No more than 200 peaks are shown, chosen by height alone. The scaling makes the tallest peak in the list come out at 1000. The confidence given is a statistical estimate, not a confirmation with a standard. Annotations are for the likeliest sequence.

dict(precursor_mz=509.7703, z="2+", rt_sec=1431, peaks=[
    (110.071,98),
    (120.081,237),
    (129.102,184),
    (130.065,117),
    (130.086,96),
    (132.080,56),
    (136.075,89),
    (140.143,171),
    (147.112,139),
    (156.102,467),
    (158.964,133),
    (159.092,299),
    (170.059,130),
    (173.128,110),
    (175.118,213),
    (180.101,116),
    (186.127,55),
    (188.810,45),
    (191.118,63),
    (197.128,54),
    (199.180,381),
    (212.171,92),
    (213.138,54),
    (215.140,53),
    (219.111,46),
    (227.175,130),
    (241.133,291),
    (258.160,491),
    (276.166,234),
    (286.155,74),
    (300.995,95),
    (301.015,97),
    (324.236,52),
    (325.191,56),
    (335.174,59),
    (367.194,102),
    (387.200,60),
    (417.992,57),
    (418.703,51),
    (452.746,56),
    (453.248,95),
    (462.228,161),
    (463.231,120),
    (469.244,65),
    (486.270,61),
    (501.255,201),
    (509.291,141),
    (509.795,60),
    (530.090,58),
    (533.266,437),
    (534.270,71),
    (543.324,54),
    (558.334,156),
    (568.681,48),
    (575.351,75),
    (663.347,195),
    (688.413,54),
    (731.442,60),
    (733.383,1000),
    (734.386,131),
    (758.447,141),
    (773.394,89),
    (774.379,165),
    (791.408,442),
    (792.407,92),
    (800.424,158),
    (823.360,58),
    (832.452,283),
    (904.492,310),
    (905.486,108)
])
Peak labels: 175.118 y1, 276.166 y2, 462.228 y4, 533.266 y5, 733.383 y6, 367.194 y6 2+, 832.452 y7, 286.155 b2, 486.270 b3, 387.200 y3-H2O, 469.244 b3-NH3, 258.160 a2, 501.255 p-NH3 2+, 159.092 imm W, 534.270 y5 iso1, 734.386 y6 iso1
Assignment: WVK[Lactyl]AGETR (likely)

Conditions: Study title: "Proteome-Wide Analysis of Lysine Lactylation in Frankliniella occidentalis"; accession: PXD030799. Sample organism: Frankliniella sp. BIOUG14947-G11. Experimental condition: material: whole insect; extract: anti-lactyllysine immunoaffinity enrichment. Digestion of the proteins employed trypsin. Mass spectrometer: Q Exactive HF. Fragmentation method: HCD.